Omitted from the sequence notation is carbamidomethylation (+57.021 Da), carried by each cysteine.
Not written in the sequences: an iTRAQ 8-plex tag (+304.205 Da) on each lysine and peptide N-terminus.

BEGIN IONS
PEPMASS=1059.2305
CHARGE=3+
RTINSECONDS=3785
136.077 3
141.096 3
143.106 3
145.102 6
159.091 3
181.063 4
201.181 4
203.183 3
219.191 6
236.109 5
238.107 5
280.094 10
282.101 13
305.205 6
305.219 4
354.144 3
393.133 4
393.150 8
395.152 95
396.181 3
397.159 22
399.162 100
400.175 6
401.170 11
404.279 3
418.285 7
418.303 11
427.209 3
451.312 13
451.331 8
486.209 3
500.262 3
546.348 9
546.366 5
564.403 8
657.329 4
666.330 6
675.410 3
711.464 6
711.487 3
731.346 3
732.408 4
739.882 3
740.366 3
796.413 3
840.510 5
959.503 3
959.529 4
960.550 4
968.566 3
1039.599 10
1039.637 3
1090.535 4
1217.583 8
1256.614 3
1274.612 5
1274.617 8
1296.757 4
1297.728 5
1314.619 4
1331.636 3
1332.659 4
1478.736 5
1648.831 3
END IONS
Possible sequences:
- LQQ(+0.98)GGGGGEQGGFLGMVGSLAQEFLK selected as M+1	90%
PTMs: deamidation on Q3; Formula: C126[13C]14H224N36[15N]2O43S; Theoretical neutral mass: 3173.6641 Da; Taxon: Arachis hypogaea; Precursor neutral mass: 3174.670 Da (M+1 peak)
Peak annotations:
  418.303 b1
  451.312 y1
  546.348 b2
  564.403 y2
  675.410 b3
  711.464 y3
  732.408 b4
  840.510 y4
  968.566 y5
  1039.599 y6
  1217.583 b10
  1256.614 b11-H2O
  1274.617 b11
  1296.757 y9
  1314.619 b12-NH3
  1331.636 b12
  1478.736 b13
  1648.831 b15

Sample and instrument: Taxon: Arachis hypogaea. The sample was digested using trypsin. Measurements were performed with TripleTOF 5600 as the instrument.